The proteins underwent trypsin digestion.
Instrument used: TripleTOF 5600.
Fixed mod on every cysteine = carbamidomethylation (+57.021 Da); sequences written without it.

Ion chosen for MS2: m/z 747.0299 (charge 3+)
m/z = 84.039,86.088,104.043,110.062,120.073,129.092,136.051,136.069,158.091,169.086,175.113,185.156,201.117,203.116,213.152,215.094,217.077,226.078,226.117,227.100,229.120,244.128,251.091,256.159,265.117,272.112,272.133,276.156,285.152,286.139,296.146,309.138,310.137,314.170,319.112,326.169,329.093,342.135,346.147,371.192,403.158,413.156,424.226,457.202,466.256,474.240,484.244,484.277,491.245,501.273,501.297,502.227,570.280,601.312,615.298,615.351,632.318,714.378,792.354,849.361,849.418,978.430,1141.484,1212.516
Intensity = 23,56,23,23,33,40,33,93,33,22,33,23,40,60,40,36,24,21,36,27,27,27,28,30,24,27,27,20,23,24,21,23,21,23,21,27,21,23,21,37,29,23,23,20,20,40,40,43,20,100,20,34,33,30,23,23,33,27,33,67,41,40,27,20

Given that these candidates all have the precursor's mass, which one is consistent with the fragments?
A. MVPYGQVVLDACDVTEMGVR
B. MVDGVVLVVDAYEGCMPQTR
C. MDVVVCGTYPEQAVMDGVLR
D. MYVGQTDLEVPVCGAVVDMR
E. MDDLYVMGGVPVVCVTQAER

B
Matching the b and y ions to the spectrum gives 1 for A, 12 for B, 1 for C, 0 for D and 0 for E.

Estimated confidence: near certain
Fragment annotation: 158.091 (y1-17), 286.139 (int VDA), 314.170 (int VVD), 346.147 (b3), 371.192 (int VDGV), 403.158 (b4), 474.240 (a5), 484.244 (y4-17), 501.273 (y4), 502.227 (b5), 601.312 (b6), 615.298 (y5-17), 632.318 (y5), 714.378 (b7), 792.354 (y6), 849.361 (y7), 978.430 (y8), 1141.484 (y9), 1212.516 (y10)